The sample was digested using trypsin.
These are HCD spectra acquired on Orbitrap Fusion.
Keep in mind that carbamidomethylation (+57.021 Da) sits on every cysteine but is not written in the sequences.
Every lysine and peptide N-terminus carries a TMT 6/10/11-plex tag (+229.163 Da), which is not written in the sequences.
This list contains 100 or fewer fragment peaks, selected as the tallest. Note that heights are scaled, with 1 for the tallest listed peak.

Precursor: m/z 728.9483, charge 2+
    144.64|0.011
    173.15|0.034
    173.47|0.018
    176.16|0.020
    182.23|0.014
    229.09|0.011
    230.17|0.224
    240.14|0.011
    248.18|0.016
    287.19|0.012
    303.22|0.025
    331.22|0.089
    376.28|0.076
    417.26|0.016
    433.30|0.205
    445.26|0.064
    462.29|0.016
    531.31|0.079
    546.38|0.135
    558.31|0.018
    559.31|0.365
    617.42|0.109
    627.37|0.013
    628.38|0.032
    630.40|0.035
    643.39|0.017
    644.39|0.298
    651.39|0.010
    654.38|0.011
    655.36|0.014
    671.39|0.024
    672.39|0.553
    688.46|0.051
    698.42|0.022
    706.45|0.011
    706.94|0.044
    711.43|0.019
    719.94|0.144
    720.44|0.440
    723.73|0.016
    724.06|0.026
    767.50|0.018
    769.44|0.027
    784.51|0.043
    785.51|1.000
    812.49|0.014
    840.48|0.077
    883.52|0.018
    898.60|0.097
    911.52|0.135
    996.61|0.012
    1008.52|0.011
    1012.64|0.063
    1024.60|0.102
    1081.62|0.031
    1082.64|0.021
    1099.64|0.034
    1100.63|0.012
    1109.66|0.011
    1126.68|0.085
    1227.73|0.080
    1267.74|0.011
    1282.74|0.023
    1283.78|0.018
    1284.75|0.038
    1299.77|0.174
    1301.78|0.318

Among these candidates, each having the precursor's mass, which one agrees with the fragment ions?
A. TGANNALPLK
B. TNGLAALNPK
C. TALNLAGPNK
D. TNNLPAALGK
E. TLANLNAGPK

Candidate D. Match counts for b and y ions: 4 for A, 6 for B, 5 for C, 18 for D and 4 for E.

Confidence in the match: 0.99
Interpreted peaks: {"int NN": 229.09, "intact tag": 230.17, "int PAA": 240.14, "a1": 303.22, "b1": 331.22, "y1": 376.28, "a2": 417.26, "y2": 433.30, "b2": 445.26, "a3": 531.31, "y3": 546.38, "b3": 559.31, "y4": 617.42, "a4": 644.39, "b4-H2O": 654.38, "b4-NH3": 655.36, "b4": 672.39, "y5": 688.46, "prec-H2O²⁺": 719.94, "prec-NH3²⁺": 720.44, "b5": 769.44, "y6": 785.51, "a6": 812.49, "b6": 840.48, "a7": 883.52, "y7": 898.60, "b7": 911.52, "a8": 996.61, "y8": 1012.64, "b8": 1024.60, "b9": 1081.62, "y9-NH3": 1109.66, "y9": 1126.68}